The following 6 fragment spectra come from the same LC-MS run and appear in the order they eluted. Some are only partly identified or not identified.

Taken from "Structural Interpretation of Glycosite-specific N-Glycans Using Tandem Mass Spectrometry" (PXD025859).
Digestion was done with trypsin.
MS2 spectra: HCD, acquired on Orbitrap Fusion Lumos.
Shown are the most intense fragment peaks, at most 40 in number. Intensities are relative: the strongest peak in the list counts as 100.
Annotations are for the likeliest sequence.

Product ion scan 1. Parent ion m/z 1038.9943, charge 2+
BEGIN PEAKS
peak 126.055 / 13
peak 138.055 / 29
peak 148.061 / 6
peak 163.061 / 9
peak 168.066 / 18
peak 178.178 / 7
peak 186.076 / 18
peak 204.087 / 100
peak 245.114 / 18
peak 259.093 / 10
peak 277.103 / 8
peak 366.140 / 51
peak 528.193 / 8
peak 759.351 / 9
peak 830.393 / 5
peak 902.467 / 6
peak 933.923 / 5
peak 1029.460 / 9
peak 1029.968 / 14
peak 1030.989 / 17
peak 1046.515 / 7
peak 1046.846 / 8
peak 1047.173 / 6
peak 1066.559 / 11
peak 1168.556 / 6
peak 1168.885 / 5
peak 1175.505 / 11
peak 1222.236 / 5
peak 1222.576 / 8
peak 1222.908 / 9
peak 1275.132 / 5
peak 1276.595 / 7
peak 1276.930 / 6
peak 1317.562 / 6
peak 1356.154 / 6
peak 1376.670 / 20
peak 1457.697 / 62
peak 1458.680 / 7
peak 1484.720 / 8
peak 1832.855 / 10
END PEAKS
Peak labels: -
Call: no peptide assigned

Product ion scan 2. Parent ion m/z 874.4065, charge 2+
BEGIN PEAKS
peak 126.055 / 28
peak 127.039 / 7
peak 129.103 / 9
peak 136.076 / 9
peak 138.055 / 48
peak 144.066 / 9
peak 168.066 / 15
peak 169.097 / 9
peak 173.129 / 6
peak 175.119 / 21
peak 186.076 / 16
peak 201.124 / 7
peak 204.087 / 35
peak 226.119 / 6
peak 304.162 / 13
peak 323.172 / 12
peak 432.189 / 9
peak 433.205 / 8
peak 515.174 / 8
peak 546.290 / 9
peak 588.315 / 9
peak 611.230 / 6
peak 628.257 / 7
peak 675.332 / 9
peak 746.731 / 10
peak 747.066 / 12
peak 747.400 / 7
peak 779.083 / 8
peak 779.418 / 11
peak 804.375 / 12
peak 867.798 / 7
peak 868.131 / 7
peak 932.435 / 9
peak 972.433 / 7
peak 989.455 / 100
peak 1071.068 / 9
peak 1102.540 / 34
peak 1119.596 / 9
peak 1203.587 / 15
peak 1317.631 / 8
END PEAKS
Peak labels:
  175.119 y1
  304.162 y2
  433.205 y3
  546.290 y4
  675.332 y5
  804.375 y6
  932.435 y7
  989.455 y8
  1102.540 y9
  1203.587 y10
  1317.631 y11
  201.124 b2
  972.433 y8-NH3
  628.257 b6-H2O
  173.129 a2
Call: LSDDNTIGQEEIQ(deam)Q(deam)R
Reliability: high
PTMs: deamidation on Q13 and deamidation on Q14; Precursor error: +4.4 ppm; Bonds covered: 12 of 14; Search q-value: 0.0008

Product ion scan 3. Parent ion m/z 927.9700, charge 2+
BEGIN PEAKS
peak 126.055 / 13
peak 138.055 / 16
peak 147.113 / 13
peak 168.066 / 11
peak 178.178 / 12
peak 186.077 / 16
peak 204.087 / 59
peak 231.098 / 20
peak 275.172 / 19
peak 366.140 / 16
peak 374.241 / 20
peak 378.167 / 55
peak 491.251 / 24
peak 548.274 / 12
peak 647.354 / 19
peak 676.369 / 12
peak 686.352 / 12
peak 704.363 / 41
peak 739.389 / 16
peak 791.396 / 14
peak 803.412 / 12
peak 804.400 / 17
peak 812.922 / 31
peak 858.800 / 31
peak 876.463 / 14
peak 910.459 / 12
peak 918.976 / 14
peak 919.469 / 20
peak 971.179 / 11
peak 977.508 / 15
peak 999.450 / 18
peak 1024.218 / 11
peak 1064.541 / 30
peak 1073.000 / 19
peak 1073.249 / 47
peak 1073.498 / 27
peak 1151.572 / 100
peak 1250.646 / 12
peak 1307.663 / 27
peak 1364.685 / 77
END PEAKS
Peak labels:
  147.113 y1
  275.172 y2
  374.241 y3
  647.354 y5
  876.463 y7
  977.508 y8
  1064.541 y9
  1151.572 y10
  1250.646 y11
  1307.663 y12
  1364.685 y13
  739.389 y14²⁺
  812.922 y15²⁺
  231.098 b2
  378.167 b3
  491.251 b4
  548.274 b5
  704.363 b7
  791.396 b8
  686.352 b7-H2O
  676.369 a7
Call: TEFIGGVSSTTQSWVQK
Reliability: high
PTMs: none; Precursor error: +5.1 ppm; Bonds covered: 13 of 16; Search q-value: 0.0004; Specificity: one end was not made by the enzyme

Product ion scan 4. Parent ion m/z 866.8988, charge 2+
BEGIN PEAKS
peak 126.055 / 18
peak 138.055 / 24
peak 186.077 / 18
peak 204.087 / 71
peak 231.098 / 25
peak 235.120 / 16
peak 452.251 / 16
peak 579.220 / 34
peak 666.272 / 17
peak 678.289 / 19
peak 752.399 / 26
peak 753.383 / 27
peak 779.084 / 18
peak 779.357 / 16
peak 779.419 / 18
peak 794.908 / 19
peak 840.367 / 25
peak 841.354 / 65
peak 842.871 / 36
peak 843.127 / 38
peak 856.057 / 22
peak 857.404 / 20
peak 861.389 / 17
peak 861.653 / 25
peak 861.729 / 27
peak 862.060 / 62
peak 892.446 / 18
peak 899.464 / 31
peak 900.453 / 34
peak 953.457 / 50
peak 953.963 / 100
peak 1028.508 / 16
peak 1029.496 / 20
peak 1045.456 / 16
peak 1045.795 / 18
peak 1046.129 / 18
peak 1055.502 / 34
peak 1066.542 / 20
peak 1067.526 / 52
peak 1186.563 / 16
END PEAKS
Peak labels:
  579.220 y5
  678.289 y6
  841.354 y7
  1067.526 y9
  666.272 b6
  779.357 b7
  892.446 b8
  1055.502 b9
Call: YSNSDVIIYVGC(cam)GER(cit)
Reliability: low

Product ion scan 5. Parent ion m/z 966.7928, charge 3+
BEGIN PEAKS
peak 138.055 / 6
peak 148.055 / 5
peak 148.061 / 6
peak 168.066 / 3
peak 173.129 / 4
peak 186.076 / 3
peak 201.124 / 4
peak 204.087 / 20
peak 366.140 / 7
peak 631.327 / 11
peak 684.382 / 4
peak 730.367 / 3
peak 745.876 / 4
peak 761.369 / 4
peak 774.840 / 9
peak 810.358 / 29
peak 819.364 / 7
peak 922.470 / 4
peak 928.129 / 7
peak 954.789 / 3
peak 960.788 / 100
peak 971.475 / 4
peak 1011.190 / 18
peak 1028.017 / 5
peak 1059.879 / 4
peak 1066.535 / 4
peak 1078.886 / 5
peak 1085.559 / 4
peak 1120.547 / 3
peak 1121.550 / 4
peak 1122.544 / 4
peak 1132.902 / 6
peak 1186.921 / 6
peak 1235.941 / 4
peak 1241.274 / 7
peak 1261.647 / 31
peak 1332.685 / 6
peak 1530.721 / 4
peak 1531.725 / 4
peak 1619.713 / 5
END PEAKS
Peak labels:
  922.470 y8
  1261.647 y11
  631.327 y11²⁺
  1332.685 y12
  819.364 b16²⁺
  774.840 b15-H2O²⁺
  1619.713 b16-H2O
  810.358 b16-H2O²⁺
  960.788 precursor-H2O³⁺
  173.129 int. LS-CO
  201.124 int. LS
Call: RLSLES(ph)EGANEGATAAPELSALEEAFR
Reliability: very low
Runners-up: RLSLESEGANEGAT(ph)AAPELSALEEAFR (very low); RLS(ph)LESEGANEGATAAPELSALEEAFR (very low)

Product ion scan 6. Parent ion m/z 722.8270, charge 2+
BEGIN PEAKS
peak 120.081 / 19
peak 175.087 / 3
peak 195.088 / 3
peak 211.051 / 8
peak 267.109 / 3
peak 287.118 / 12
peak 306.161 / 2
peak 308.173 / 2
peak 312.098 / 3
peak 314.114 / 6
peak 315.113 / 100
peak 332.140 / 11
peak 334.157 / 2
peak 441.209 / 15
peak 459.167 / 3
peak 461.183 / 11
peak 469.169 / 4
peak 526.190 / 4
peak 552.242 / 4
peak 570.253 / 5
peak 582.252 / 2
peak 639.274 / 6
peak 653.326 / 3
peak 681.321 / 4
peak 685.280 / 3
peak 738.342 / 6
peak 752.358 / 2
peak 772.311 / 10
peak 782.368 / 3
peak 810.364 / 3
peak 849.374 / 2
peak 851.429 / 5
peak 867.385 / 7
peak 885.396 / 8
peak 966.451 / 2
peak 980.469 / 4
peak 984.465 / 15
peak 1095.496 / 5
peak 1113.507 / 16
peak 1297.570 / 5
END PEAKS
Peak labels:
  984.465 y9
  1113.507 y10
  332.140 b3
  461.183 b4
  867.385 b8
  966.451 b9
  1095.496 y10-H2O
  849.374 b8-H2O
Call: TETEHTPAVC(cam)NVS
Reliability: low